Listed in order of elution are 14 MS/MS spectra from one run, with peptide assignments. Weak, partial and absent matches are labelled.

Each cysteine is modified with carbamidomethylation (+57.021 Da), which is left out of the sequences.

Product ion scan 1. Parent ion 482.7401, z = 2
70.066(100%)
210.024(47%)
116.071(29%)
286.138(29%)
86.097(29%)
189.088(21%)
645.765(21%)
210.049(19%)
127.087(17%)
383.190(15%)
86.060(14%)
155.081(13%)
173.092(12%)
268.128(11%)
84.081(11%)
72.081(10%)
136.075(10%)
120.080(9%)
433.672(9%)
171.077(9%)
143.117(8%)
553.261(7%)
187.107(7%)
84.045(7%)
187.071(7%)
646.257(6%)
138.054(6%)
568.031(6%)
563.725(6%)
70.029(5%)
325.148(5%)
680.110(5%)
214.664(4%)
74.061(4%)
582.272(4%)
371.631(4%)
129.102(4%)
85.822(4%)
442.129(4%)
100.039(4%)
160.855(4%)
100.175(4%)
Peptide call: unknown

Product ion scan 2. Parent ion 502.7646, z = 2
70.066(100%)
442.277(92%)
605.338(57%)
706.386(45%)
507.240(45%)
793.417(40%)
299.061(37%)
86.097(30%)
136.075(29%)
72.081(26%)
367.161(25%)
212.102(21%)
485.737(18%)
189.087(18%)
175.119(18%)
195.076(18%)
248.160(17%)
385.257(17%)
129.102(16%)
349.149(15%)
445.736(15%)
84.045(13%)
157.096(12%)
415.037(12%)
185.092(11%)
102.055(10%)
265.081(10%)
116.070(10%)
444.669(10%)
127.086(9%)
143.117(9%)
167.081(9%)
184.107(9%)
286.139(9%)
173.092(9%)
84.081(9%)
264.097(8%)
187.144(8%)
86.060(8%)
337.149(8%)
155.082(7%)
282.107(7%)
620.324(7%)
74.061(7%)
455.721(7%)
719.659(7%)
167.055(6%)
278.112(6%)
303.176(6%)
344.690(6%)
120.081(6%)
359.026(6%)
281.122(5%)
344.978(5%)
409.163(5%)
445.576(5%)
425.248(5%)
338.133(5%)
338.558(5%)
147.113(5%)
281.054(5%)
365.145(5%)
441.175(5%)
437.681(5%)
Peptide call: NPSTYGPIR
Posterior probability: 0.90
Elemental formula: C44H69N13O14
Precursor mass error: +5.9 ppm
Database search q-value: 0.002
Organism: Dictyostelium discoideum
Identified fragments: [(70.066, "imm(P)"), (442.277, "y4+"), (605.338, "y5+"), (706.386, "y6+"), (793.417, "y7+"), (86.097, "imm(L/I)"), (136.075, "imm(Y)"), (212.102, "b2+"), (189.087, "int ST"), (175.119, "y1+"), (195.076, "b2-NH3+"), (385.257, "y3+"), (445.736, "y8++"), (157.096, "int PS-CO"), (185.092, "int PS"), (127.086, "int GP-CO"), (167.081, "int PS-H2O"), (184.107, "a2+"), (286.139, "int PST"), (155.082, "int GP"), (282.107, "b3-NH3+"), (74.061, "imm(T)"), (303.176, "y5++"), (344.690, "y6-H2O++"), (281.122, "b3-H2O+"), (425.248, "y4-NH3+")]

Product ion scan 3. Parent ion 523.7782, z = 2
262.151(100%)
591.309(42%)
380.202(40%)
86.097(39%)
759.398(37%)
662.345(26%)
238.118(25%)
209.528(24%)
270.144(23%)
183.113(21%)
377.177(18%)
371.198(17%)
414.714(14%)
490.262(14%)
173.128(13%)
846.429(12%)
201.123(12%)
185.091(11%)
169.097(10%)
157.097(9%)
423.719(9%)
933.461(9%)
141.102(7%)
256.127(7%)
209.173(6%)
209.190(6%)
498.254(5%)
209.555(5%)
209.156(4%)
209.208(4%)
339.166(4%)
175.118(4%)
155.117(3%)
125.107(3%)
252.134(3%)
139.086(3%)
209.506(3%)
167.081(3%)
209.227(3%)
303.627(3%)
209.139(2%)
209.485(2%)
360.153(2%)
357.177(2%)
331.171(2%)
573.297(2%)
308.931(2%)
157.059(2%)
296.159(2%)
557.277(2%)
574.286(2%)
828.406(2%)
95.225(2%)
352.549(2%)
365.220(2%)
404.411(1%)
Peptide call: LSVQDLESR
Posterior probability: 0.30
Identified fragments: [(262.151, "y2+"), (86.097, "imm(L/I)"), (183.113, "b2-H2O+"), (414.714, "y7-H2O++"), (173.128, "a2+"), (846.429, "y7+"), (201.123, "b2+"), (423.719, "y7++"), (933.461, "y8+"), (175.118, "y1+"), (357.177, "int QDL")]

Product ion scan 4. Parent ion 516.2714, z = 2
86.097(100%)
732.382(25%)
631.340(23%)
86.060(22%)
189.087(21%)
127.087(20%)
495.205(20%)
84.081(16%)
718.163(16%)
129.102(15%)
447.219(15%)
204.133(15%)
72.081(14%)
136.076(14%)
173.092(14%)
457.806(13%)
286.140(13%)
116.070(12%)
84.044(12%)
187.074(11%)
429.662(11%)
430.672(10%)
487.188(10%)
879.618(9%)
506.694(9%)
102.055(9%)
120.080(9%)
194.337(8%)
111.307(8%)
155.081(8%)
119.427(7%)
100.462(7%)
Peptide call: not identified

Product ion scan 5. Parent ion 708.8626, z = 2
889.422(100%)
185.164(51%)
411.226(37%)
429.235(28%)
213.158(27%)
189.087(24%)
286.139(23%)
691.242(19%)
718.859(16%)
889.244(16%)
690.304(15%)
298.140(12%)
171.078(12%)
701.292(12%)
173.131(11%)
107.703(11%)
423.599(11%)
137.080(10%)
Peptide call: VIDTVPTDLSDNK
Posterior probability: 0.80
Identified fragments: [(889.422, "y8+"), (185.164, "a2+"), (411.226, "b4-H2O+"), (429.235, "b4+"), (213.158, "b2+")]

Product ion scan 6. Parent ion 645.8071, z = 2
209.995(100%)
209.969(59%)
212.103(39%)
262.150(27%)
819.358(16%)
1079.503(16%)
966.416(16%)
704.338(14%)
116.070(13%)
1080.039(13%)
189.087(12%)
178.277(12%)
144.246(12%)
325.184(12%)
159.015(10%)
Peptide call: NPKNCLNHFF
Posterior probability: 0.55
Identified fragments: [(212.103, "b2+"), (1079.503, "y8+")]

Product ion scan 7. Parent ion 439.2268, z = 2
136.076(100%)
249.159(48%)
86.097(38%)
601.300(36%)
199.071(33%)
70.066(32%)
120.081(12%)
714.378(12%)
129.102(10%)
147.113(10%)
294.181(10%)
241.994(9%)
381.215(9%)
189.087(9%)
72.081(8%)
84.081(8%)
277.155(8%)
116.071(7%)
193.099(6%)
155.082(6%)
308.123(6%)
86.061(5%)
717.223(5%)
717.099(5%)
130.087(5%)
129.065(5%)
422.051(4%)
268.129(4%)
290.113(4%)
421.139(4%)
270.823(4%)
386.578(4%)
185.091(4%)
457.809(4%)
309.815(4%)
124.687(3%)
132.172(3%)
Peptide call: YLGYSFK
Posterior probability: 0.85
Elemental formula: C44H60N8O11
Precursor mass error: +1.0 ppm
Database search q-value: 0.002
Organism: Dictyostelium discoideum
Identified fragments: [(136.076, "imm(Y)"), (249.159, "a2+"), (86.097, "imm(L/I)"), (601.300, "y5+"), (120.081, "imm(F)"), (714.378, "y6+"), (129.102, "y1-H2O+"), (147.113, "y1+"), (294.181, "y2+"), (381.215, "y3+"), (84.081, "imm(K-NH3)"), (277.155, "b2+"), (308.123, "int GYS"), (130.087, "y1-NH3+"), (290.113, "int GYS-H2O")]

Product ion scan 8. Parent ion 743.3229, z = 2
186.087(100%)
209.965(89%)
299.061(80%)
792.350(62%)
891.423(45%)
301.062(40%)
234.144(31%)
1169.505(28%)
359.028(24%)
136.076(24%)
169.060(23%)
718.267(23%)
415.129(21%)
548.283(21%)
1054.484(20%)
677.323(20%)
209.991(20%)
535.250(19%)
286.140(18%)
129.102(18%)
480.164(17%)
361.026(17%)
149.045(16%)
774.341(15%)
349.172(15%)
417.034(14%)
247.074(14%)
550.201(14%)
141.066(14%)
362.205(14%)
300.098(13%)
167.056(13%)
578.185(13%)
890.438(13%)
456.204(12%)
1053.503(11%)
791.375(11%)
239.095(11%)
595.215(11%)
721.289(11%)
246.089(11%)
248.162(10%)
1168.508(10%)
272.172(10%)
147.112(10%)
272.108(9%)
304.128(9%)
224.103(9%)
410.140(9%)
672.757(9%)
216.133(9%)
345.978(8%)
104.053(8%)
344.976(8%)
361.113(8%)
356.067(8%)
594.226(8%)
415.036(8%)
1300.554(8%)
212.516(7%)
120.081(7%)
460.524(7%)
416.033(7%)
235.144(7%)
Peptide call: none found

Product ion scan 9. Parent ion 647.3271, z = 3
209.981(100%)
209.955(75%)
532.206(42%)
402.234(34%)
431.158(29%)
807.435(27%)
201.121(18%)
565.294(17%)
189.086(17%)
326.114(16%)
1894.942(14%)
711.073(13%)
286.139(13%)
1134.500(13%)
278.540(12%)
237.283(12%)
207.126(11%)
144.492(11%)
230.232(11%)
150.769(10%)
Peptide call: KM[Oxidation]VDTLSADGVLEYPTGK
Posterior probability: 0.60
Identified fragments: [(402.234, "y4+"), (807.435, "y7+"), (565.294, "y5+")]

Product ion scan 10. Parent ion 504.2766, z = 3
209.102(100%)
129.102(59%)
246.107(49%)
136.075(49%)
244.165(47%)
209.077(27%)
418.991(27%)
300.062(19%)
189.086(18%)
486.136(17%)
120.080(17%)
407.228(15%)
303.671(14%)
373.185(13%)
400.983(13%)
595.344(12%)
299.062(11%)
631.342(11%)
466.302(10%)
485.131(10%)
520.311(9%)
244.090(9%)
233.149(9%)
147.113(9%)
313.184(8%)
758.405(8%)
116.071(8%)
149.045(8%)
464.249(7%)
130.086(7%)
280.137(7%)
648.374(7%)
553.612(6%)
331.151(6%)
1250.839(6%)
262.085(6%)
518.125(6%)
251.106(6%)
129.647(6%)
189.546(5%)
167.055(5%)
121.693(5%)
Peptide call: ELKLEYSQIYPK
Posterior probability: 0.90
Elemental formula: C71H111N15O21
Precursor mass error: +0.0 ppm
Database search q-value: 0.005
Organism: Dictyostelium discoideum
Identified fragments: [(129.102, "y1-H2O+"), (136.075, "imm(Y)"), (244.165, "y2+"), (407.228, "y3+"), (595.344, "b5-H2O+"), (631.342, "y5-NH3+"), (466.302, "b4-H2O+"), (520.311, "y4+"), (147.113, "y1+"), (758.405, "b6-H2O+"), (130.086, "y1-NH3+"), (648.374, "y5+")]

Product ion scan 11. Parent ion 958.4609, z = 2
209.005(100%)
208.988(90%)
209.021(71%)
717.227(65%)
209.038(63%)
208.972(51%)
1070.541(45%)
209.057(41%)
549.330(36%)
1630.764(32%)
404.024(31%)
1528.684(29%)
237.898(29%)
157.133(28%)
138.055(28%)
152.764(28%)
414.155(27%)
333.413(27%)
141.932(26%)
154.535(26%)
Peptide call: unassigned

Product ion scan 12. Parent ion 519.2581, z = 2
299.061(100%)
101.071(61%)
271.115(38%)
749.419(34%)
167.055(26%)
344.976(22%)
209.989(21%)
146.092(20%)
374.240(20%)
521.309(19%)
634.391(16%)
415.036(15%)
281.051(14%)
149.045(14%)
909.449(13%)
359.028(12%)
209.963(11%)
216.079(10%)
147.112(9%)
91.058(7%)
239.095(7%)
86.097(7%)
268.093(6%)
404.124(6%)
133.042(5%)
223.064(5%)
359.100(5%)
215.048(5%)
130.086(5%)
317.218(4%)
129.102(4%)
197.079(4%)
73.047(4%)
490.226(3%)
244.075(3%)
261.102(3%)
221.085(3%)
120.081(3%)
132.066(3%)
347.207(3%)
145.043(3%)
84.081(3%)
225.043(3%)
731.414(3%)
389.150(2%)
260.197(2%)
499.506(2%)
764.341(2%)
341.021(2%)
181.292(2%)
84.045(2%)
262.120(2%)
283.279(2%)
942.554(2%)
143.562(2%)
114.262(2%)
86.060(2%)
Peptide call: CNEIFNLK
Posterior probability: 0.85
Elemental formula: C45H72N12O14S
Precursor mass error: +0.5 ppm
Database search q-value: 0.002
Organism: Dictyostelium discoideum
Identified fragments: [(374.240, "y3+"), (521.309, "y4+"), (634.391, "y5+"), (147.112, "y1+"), (86.097, "imm(L/I)"), (404.124, "b3+"), (133.042, "a1+"), (130.086, "y1-NH3+"), (129.102, "y1-H2O+"), (120.081, "imm(F)"), (84.081, "imm(K-NH3)"), (260.197, "y2+"), (84.045, "imm(E-H2O)")]

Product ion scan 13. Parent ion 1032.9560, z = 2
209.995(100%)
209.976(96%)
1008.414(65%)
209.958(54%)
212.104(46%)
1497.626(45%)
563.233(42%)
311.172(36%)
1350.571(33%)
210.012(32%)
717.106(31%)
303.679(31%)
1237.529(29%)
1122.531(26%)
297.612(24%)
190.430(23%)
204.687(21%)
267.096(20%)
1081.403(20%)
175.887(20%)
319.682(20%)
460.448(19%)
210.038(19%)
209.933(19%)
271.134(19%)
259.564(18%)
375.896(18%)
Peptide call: no confident match

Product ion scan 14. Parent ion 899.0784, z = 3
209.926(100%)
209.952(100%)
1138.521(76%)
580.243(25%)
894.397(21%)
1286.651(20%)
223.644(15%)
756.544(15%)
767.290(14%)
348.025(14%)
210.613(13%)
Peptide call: QNFSTTYLCISNQPFTNVCTDGK
Posterior probability: 0.60
Identified fragments: [(1138.521, "y10+"), (580.243, "y5+"), (894.397, "y8+")]

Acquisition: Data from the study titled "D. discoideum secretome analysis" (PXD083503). The sample comes from Dictyostelium discoideum. Cells starved 6 h at 50 million cells/mL in phosphate buffer-sorbitol with CaCl2; supernatant cleared by successive centrifugations and 0.22 µm filtration; proteins identified by ESI-LC-MS/MS on a Q Exactive. Digest: trypsin. Mass spectrometer used: Q Exactive.